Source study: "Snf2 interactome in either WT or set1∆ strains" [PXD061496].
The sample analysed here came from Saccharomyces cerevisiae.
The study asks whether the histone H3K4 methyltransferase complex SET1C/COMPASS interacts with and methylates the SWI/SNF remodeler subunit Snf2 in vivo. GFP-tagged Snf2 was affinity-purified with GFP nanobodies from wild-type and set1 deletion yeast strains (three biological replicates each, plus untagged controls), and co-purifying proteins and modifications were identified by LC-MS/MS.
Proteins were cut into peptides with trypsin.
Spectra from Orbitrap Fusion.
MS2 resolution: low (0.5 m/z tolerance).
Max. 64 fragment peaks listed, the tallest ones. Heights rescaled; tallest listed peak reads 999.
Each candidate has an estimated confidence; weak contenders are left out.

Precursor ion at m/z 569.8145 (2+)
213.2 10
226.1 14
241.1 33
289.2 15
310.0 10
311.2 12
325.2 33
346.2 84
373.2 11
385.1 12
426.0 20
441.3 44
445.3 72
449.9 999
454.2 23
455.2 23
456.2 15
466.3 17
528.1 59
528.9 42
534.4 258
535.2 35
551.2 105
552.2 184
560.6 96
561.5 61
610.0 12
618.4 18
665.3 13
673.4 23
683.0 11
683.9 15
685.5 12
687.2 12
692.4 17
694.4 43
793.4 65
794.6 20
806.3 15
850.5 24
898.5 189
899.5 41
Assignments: y2 at 289.2, y3 at 346.2, y4 at 445.3, y6 at 673.4, y8 at 898.5, y8²⁺ at 449.9, b2 at 241.1, b6 at 694.4, b7 at 793.4, b8 at 850.5, prec-H2O²⁺ at 560.6, b7+i at 794.6, y8+i at 899.5
Possible sequences:
1. [+27.9949]-VIPQVEVGNR [good]
Mods: formylation on the N-terminus | Formula: C49H83N15O16 | Precursor mass error: +0.2 ppm | Bond coverage: 5 of 9 | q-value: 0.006 | Protein's organism: Saccharomyces cerevisiae | Neutral mass: 1137.614 Da | Residues whose order the peaks leave open: V1-I2, P3-Q4, V5-E6, N9-R10